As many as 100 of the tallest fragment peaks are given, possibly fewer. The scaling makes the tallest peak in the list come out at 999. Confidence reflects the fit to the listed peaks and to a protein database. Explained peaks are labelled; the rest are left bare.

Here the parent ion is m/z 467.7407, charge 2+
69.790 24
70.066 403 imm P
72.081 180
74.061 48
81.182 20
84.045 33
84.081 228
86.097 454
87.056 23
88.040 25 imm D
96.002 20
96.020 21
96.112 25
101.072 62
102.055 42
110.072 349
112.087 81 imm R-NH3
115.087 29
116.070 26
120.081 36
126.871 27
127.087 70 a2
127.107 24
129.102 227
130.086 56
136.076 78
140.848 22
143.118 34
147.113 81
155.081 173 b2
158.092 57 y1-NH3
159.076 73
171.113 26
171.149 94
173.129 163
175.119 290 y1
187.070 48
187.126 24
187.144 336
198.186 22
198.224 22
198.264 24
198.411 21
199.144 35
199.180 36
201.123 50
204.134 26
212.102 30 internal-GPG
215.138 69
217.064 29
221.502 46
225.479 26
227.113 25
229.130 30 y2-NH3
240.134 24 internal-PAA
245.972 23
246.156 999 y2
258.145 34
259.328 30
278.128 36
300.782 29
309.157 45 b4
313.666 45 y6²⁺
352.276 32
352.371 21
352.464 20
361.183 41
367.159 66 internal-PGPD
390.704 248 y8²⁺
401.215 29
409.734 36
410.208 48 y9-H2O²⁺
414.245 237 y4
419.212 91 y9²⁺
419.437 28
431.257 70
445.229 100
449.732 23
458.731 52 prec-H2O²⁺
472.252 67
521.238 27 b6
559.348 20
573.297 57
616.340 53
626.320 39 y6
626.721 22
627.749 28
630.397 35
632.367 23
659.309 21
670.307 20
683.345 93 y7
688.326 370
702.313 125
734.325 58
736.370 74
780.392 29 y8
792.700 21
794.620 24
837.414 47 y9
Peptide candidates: {"PGPGPDPAAR": "99%"}
Modifications: none | Elemental formula: C40H63N13O13 | Calculated monoisotopic mass: 933.4668 Da | Intensity explained: 40% | Backbone bonds with an ion: 7 of 9 | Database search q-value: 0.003 | Protein match: E3 ubiquitin-protein ligase TRIM65 (TRIM65, Q6PJ69) | Location: 85-94 | Protein's organism: Homo sapiens | Observed mass: 933.467 Da | Specificity: one end was not made by the enzyme

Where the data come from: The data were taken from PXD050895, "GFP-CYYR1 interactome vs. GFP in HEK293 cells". Species sampled: Homo sapiens. Sample conditions: strain: HEK293; material: cell lysate; extract: GFP-Trap affinity pull-down. Proteolysis: trypsin. Instrument: Q Exactive HF-X (fragmentation by HCD).